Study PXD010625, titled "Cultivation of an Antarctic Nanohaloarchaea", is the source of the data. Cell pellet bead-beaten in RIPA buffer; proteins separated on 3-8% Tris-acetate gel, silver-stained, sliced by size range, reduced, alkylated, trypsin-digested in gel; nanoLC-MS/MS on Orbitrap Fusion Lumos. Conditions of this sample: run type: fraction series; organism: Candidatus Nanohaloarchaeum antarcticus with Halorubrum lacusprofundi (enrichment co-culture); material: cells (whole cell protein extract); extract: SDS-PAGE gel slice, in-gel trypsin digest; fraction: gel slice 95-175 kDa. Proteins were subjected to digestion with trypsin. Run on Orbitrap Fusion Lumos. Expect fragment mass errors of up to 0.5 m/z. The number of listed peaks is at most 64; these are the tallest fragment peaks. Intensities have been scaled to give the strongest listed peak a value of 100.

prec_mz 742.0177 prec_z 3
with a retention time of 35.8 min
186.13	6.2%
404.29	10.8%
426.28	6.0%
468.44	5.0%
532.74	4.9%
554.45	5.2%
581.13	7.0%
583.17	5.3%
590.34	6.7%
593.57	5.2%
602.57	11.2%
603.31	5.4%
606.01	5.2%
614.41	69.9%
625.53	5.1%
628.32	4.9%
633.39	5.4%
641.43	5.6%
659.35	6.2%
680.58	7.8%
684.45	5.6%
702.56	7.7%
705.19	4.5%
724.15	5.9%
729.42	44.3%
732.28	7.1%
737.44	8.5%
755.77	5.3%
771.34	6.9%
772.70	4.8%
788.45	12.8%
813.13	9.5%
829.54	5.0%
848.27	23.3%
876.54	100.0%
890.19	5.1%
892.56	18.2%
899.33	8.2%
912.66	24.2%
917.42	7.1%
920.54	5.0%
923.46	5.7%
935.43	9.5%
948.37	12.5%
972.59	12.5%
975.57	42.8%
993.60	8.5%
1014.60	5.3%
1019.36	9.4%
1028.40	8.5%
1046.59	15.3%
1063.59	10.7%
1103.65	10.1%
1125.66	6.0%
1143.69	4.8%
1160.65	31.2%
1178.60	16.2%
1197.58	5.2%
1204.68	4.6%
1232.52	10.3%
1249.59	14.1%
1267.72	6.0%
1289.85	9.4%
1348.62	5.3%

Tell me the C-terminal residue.
Lysine, written K.

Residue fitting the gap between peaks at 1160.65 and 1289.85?
The distance between the peaks is 129.20, which fits the residue mass of glutamate (E), 129.04.

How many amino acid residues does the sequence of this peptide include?
The peptide is 21 residues long.

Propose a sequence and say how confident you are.
GQQESEEFEGGAVFDPITGVK
Est. probability: 99%

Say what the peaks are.
b2 = 186.13; y4 = 404.29; b4-NH3 = 426.28; y6 = 614.41; b12++ = 625.53; b6 = 659.35; y7 = 729.42; b7-NH3 = 771.34; b7 = 788.45; y16++ = 848.27; y8 = 876.54; b8-H2O = 917.42; b8 = 935.43; y9 = 975.57; y10 = 1046.59; y11 = 1103.65; y12 = 1160.65; b11 = 1178.60; b12-NH3 = 1232.52; b12 = 1249.59; y13 = 1289.85; b13 = 1348.62

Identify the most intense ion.
Peak at m/z 876.54, assigned y8: the last 8 residues (FDPITGVK), charge 1+.

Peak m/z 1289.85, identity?
m/z 1289.85 is labelled y13, which refers to the last 13 residues (EGGAVFDPITGVK), charge 1+.

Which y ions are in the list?
y4, y6, y7, y8, y9, y10, y11, y12, y13 and y16.